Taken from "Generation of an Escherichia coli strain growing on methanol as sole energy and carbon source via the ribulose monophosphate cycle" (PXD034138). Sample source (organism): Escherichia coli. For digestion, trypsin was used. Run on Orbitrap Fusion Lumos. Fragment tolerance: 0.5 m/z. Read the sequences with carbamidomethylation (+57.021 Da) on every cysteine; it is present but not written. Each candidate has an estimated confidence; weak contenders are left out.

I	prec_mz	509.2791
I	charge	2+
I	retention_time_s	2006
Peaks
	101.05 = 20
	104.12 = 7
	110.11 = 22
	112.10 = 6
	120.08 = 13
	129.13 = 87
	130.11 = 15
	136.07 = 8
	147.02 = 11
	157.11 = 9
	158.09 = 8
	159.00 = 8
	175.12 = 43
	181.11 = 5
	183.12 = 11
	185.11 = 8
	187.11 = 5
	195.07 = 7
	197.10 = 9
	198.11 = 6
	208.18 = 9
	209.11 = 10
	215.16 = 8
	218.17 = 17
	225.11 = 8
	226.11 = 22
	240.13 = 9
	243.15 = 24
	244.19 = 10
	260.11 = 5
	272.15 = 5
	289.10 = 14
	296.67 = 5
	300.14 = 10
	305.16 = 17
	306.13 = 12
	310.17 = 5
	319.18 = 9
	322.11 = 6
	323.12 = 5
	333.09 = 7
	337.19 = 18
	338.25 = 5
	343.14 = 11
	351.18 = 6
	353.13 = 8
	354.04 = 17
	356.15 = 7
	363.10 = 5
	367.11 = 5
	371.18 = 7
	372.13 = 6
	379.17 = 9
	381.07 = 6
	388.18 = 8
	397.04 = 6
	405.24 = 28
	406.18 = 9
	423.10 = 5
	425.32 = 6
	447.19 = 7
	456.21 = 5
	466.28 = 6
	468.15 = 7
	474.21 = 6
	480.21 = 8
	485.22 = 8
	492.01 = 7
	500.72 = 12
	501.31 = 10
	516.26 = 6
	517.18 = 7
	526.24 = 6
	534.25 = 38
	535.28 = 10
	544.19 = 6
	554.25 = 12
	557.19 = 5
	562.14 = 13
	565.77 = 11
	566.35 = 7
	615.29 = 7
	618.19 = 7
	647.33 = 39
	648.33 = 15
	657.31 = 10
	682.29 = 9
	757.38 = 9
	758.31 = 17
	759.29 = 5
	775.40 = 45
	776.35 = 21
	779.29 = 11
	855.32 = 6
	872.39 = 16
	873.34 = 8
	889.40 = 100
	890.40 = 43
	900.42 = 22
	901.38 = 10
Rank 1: KNQLEVMR (99%)
PTMs: none; Elemental formula: C42H76N14O13S; Calculated mass: 1016.5437 Da; Share of listed intensity explained: 45%; Backbone bonds with an ion: 7 of 7; Protein match: Malate synthase A (aceB, P08997); Position in protein: 387-394; Order taken from the database: none
What each peak is:
889.40	y7
775.40	y6
175.12	y1
890.40	y7 iso1
647.33	y5
534.25	y4
405.24	y3
243.15	b2
226.11	b2-NH3
776.35	y6 iso1
101.05	a1
872.39	y7-NH3
648.33	y5 iso1
289.10	y2-NH3
306.13	y2
343.14	a3
535.28	y4 iso1
406.18	y3 iso1
757.38	y6-H2O
157.11	y1-H2O
353.13	b3-H2O
225.11	b2-H2O
873.34	y7-NH3 iso1
215.16	a2
371.18	b3
104.12	imm. M
516.26	y4-H2O
466.28	b4-H2O